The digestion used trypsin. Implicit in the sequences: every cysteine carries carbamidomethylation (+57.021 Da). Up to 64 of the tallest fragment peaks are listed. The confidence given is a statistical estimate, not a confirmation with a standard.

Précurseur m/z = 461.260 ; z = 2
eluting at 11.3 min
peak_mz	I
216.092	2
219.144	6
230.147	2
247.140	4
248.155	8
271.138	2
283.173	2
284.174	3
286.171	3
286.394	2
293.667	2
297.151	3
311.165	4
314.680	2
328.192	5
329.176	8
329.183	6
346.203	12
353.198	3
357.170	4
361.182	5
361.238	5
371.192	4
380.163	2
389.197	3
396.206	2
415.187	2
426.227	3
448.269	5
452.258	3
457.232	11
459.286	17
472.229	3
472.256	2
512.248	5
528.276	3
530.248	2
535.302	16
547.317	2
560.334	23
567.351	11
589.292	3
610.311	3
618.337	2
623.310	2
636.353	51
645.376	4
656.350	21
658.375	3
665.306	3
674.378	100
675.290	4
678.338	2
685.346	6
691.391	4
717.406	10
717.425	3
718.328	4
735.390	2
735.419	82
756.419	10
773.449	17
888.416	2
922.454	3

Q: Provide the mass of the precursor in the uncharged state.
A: 920.505 Da, from (m/z − 1.00728) × 2.

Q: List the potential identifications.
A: SVVTSSLTK [99%]

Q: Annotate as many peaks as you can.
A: 248.155: y2 | 361.238: y3 | 448.269: y4 | 535.302: y5 | 636.353: y6 | 735.419: y7 | 286.171: b3 | 674.378: b7 | 230.147: y2-H2O | 618.337: y6-H2O | 717.406: y7-H2O | 656.350: b7-H2O | 452.258: parent-H2O++ | 389.197: int(TSSL)

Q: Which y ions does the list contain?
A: y2, y3, y4, y5, y6 and y7.

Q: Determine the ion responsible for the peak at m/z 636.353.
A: At m/z 636.353: y6, corresponding to the last 6 residues (TSSLTK), charge 1+.

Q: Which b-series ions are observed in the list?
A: b3 and b7.